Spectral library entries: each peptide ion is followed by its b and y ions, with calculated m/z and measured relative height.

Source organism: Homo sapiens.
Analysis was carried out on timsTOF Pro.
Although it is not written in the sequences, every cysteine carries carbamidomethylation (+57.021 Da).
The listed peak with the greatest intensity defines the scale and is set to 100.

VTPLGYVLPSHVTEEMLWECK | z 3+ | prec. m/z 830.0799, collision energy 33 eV
'307.1435': 90 y2
'411.2602': 80 b4
'436.1860': 71 y3
'468.2816': 68 b5
'582.8242': 79 b11 2+
'622.2654': 100 y4
'631.3450': 27 b6
'730.4134': 35 b7
'735.3494': 35 y5
'823.3711': 79 y13 2+
'843.4975': 80 b8
'879.9131': 74 y14 2+
'929.4473': 63 y15 2+
'995.4325': 52 y7
'1010.9790': 62 y16 2+
'1039.4897': 44 y17 2+
'1096.0317': 42 y18 2+
'1124.4751': 56 y8
'1144.5581': 70 y19 2+
'1225.5228': 29 y9
'1324.5912': 36 y10

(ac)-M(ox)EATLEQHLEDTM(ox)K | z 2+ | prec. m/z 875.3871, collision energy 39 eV
'390.1329': 79 b3
'395.1959': 100 y3
'491.1806': 54 b4
'639.2654': 63 y5
'733.3073': 89 b6
'752.3495': 58 y6
'889.4084': 20 y7
'998.4248': 31 b8
'1017.4670': 27 y8
'1240.5514': 69 b10
'1259.5936': 76 y10
'1360.6414': 24 y11
'1431.6785': 39 y12

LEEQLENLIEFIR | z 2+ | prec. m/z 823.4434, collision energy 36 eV
'243.1339': 64 b2
'288.2030': 79 y2
'372.1765': 91 b3
'435.2714': 100 y3
'500.2351': 43 b4
'564.3140': 92 y4
'613.3192': 69 b5
'677.3981': 92 y5
'742.3618': 62 b6
'790.4822': 66 y6
'904.5251': 53 y7
'969.4888': 51 b8
'1033.5676': 63 y8
'1146.6517': 38 y9
'1211.6154': 59 b10
'1274.7103': 72 y10
'1403.7529': 49 y11

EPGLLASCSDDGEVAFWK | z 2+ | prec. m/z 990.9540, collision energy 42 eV
'333.1921': 83 y2
'397.2082': 86 b4
'480.2605': 74 y3
'510.2922': 40 b5
'551.2977': 88 y4
'581.3293': 100 b6
'650.3661': 49 y5
'668.3614': 82 b7
'836.4301': 73 y7
'1153.5160': 29 y10
'1202.4994': 45 b12
'1313.5466': 9 y11
'1400.5787': 80 y12
'1471.6158': 27 y13

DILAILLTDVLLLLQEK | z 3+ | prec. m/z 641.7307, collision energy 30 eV
'342.2024': 100 b3
'404.2140': 76 y3
'413.2395': 66 b4
'517.2980': 45 y4
'526.3235': 45 b5
'630.3821': 75 y5
'639.4076': 41 b6
'743.4662': 51 y6
'752.4916': 45 b7
'856.5502': 41 y7
'1070.6456': 29 y9

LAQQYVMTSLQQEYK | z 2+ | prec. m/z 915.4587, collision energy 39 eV
'313.1870': 100 b3
'441.2456': 82 b4
'604.3090': 26 b5
'695.3359': 38 y5
'703.3774': 66 b6
'808.4199': 77 y6
'834.4178': 99 b7
'895.4520': 68 y7
'996.4996': 47 y8
'1127.5402': 85 y9
'1226.6085': 39 y10
'1263.6401': 9 b11
'1389.6719': 57 y11

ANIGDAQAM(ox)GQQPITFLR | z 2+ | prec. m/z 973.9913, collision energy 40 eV
'288.2030': 82 y2
'471.2198': 64 b5
'536.3191': 100 y4
'542.2569': 49 b6
'670.3155': 24 b7
'746.4559': 79 y6
'874.5145': 22 y7
'888.3880': 60 b9
'945.4095': 28 b10
'1002.5731': 55 y8
'1059.5946': 53 y9
'1073.4680': 17 b11
'1201.5266': 36 b12

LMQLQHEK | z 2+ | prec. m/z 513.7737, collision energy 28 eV
'373.1904': 37 b3
'413.2143': 55 y3
'486.2745': 20 b4
'541.2729': 36 y4
'654.3569': 100 y5
'751.3920': 24 b6
'782.4155': 59 y6
'880.4346': 29 b7
'913.4560': 9 y7

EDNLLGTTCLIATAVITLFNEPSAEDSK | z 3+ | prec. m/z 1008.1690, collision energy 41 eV
'349.1718': 50 y3
'359.1198': 46 b3
'472.2038': 48 b4
'478.2144': 36 y4
'585.2878': 100 b5
'618.7908': 27 y11 2+
'733.3363': 36 y7
'743.3570': 37 b7
'976.4218': 48 y9
'1010.0359': 48 y19 2+
'1117.5194': 28 b10
'1123.4902': 35 y10
'1236.5742': 20 y11
'1337.6219': 12 y12

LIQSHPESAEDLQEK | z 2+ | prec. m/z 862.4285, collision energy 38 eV
'355.2340': 92 b3
'404.2140': 50 y3
'442.2660': 34 b4
'517.2980': 44 y4
'579.3250': 53 b5
'632.3250': 9 y5
'761.3676': 39 y6
'805.4203': 51 b7
'832.4047': 100 y7
'1048.4794': 52 y9
'1092.5320': 53 b10
'1145.5321': 57 y10
'1207.5590': 16 b11

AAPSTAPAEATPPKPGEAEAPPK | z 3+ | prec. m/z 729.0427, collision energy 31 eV
'341.2183': 75 y3
'412.2554': 74 y4
'499.2511': 100 b6
'609.3299': 83 y12 2+
'843.9385': 68 y17 2+
'879.4570': 42 y18 2+
'895.4520': 43 y9
'929.9809': 31 y19 2+
'973.4969': 48 y20 2+
'1022.0233': 61 y21 2+

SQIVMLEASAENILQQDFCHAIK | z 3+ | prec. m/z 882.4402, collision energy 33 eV
'216.0979': 73 b2
'329.1819': 50 b3
'428.2504': 100 b4
'509.7424': 30 y8 2+
'559.2908': 15 b5
'573.7717': 32 y9 2+
'628.3235': 31 y5
'630.3137': 34 y10 2+
'672.3749': 80 b6
'801.4175': 43 b7
'808.3985': 47 y13 2+
'843.9171': 49 y14 2+
'872.4546': 33 b8
'887.4330': 30 y15 2+
'890.4189': 34 y7
'922.9516': 37 y16 2+
'959.4866': 34 b9
'987.4729': 29 y17 2+
'1018.4775': 51 y8
'1044.0149': 57 y18 2+
'1109.5352': 53 y19 2+
'1146.5360': 5 y9
'1159.0693': 25 y20 2+
'1159.5664': 48 b11
'1215.6115': 48 y21 2+
'1486.7471': 4 y12

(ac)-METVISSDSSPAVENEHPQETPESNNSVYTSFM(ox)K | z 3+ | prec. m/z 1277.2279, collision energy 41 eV
'503.2170': 92 b4
'528.2487': 89 y4
'616.3011': 73 b5
'703.3331': 45 b6
'810.8641': 100 y14 2+
'992.4241': 42 b9

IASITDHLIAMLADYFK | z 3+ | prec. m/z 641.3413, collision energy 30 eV
'426.2347': 100 b8 2+
'444.2202': 85 y7 2+
'572.2715': 43 y4
'601.3192': 29 b6
'643.3086': 38 y5
'718.8658': 35 y12 2+
'738.3781': 22 b7
'756.3926': 32 y6
'851.4622': 45 b8
'869.4476': 53 y15 2+
'887.4332': 59 y7
'904.9662': 49 y16 2+
'958.4703': 28 y8
'964.5462': 20 b9
'1035.5834': 40 b10
'1071.5543': 22 y9